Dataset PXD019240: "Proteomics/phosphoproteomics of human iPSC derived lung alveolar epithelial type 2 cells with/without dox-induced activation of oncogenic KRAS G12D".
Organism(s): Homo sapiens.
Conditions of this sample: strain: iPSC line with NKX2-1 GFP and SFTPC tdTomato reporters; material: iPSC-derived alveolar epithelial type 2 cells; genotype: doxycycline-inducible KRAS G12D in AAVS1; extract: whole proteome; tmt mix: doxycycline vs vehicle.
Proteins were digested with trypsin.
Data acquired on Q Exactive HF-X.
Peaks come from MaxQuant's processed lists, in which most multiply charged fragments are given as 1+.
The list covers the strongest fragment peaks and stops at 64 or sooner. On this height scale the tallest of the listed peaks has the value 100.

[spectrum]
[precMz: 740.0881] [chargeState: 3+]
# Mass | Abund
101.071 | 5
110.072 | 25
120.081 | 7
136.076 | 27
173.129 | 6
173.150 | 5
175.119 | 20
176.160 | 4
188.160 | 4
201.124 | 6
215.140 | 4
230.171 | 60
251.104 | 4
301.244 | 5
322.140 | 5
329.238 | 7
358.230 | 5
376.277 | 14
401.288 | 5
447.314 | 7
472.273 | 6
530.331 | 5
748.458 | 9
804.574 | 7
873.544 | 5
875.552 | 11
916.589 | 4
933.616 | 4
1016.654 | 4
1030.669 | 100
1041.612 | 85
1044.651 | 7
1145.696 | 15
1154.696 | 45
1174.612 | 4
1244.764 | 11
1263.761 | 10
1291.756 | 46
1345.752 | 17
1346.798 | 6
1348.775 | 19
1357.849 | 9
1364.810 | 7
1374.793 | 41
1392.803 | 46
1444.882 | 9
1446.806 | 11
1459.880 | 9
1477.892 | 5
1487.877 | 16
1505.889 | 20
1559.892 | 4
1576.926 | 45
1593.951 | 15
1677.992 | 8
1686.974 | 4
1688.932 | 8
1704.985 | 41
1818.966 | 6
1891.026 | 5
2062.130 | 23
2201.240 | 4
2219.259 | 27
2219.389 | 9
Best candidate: (+229.16)-VTK(+229.16)EQWDTIEELIR
Conf.: strong
Could also be: none
Explained intensity: 16% | Bonds covered: 9 of 13 | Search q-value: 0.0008 | Protein match: 2,4-dienoyl-CoA reductase [(3E)-enoyl-CoA-producing], mitochondrial (DECR1, Q16698) | Residues: 317-330 | Protein's organism: Homo sapiens | Precursor neutral mass: 2217.242 Da
Peak annotations: 101.071 [imm(Q)] | 175.119 [y1] | 230.171 [whole tag] | 301.244 [a1] | 329.238 [b1] | 401.288 [y3] | 530.331 [y4] | 916.589 [b4] | 1016.654 [a5] | 1044.651 [b5] | 1174.612 [y9] | 1345.752 [b7] | 1446.806 [b8] | 1559.892 [b9] | 1688.932 [b10]